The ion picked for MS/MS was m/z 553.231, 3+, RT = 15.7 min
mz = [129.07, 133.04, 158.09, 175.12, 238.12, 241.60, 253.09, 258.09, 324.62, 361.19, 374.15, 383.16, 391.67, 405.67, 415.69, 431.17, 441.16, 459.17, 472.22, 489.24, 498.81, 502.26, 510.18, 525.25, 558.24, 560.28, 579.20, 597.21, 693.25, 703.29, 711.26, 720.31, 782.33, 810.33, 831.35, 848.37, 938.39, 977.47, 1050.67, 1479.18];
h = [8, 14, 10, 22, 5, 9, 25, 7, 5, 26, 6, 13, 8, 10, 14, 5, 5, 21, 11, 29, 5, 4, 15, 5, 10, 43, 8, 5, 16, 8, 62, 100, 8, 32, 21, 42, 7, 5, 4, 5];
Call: DHPC(cam)SNVQC(cam)AQGER
Est. probability: 99%
PTMs: carbamidomethylation on C4 and carbamidomethylation on C9; Chemical formula: C63H100N24O25S2; Calculated mass: 1656.6733 Da; Intensity explained: 86%; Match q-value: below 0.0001; Taxon: Trichoplusia ni
Ion assignments:
mz,ion
133.04,Imm-C(cam)
158.09,y1-NH3
175.12,y1
253.09,b2
258.09,internal PC(cam)
361.19,y3
405.67,b7^2
415.69,y7-H2O^2
459.17,internal PC(cam)SN
472.22,y4-NH3
489.24,y4
510.18,b4
558.24,internal PC(cam)SNV
560.28,y5
579.20,b5-H2O
597.21,b5
693.25,b6-H2O
703.29,y6-NH3
711.26,b6
720.31,y6
782.33,a7
810.33,b7
831.35,y7-NH3
848.37,y7
938.39,b8

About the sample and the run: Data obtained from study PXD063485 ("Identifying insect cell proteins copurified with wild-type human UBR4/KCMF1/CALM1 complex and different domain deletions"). The sample comes from Trichoplusia ni. Sample conditions: strain: High Five cells; material: purified recombinant human UBR4/KCMF1/CALM1 complex with copurified insect proteins; extract: HisTrap affinity and size-exclusion purification. Proteolysis: trypsin. Instrument and fragmentation method: Orbitrap Exploris 480, HCD.